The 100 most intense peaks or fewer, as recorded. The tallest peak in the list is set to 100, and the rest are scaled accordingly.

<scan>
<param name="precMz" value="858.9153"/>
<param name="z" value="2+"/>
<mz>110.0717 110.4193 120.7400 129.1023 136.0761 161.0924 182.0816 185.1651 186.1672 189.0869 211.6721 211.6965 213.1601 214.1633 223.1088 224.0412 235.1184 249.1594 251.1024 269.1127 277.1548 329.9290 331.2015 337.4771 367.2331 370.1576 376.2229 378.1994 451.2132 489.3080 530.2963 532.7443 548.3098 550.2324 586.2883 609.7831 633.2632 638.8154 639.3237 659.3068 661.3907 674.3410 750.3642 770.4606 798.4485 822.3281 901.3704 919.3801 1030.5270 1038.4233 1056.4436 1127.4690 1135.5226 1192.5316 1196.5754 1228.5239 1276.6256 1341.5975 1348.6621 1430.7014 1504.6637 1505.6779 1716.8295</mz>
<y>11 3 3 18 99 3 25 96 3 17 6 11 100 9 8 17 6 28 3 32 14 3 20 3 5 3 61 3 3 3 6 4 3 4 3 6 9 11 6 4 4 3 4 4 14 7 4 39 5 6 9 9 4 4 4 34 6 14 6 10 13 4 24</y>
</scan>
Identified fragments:
182.08  y1 +Y
269.11  y2 +S
370.16  y3 +T
822.33  y7
919.38  y8 +P
1056.44  y9 +H
1127.47  y10 +A
1228.52  y11 +T
1341.60  y12 +I
1504.66  y13 +Y
213.16  b2 +VL
376.22  b3 +Y
489.31  b4 +I
661.39  b6 +TA
798.45  b7 +H
1276.63  b11
638.82  b11++
674.34  b12++ +A
251.10  y2-H2O
901.37  y8-H2O
1038.42  y9-H2O
1430.70  b13-H2O
185.17  a2
770.46  a7
1716.83  p
161.09  int. TS-CO
189.09  int. TS
235.12  int. HP
249.16  int. LY-CO
277.15  int. LY
378.20  int. YIT
110.07  immonium H
136.08  immonium Y
186.17  a2 iso1
214.16  b2 iso1
1505.68  y13 iso1
Leading candidate: VLYITAHPHDEATSY (99%)
Intensity explained: 81%
From protein: FMN-dependent NADH:quinone oxidoreductase 2 (azoR2, O32224)
Protein positions: 4-18
Observed mass: 1715.816 Da
Termini: one end was not made by the enzyme

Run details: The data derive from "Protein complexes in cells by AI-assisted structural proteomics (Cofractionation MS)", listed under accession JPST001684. Source organism: Bacillus subtilis subsp. subtilis str. 168. Sample details: strain: 168. Enzymatic digestion was performed using trypsin. Instrument used: Q Exactive.